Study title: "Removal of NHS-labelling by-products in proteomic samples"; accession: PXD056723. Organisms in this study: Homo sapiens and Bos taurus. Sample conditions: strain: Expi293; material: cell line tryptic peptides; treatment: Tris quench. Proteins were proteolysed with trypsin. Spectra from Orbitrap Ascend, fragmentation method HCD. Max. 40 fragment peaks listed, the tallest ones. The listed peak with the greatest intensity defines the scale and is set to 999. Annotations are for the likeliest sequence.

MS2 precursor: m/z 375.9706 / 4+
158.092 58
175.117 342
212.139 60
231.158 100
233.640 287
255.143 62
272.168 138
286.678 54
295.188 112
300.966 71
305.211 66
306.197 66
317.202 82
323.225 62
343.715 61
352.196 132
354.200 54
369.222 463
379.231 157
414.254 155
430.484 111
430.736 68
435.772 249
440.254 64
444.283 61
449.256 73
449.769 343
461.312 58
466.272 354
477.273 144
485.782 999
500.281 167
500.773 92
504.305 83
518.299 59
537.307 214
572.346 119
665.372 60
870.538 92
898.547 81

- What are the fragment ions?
  175.117 = y1 +R | 272.168 = y2 +P | 369.222 = y3 +P | 466.272 = y4 +P | 233.640 = y4++ | 461.312 = b1 +(tmtpro)-R | 231.158 = b1++ | 317.202 = b3++ +AT | 414.254 = b5++ +PP | 449.769 = b6++ +A | 518.299 = b7++ +H | 158.092 = y1-NH3 | 255.143 = y2-NH3 | 352.196 = y3-NH3 | 305.211 = tag ion

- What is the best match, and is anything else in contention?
    (tmtpro)-RATPPAHPPPR, probability 99%

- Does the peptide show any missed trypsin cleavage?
  1 found, after R1.

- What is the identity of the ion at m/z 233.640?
  The peak at m/z 233.640 is assigned to y4++, which represents the last 4 residues (PPPR), charge 2+.

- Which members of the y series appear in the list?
  y1, y2, y3 and y4.

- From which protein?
  Alpha-tubulin N-acetyltransferase 1 (ATAT1, Q5SQI0, Homo sapiens), residues 259 to 269; number of other genes with the same peptide: 1.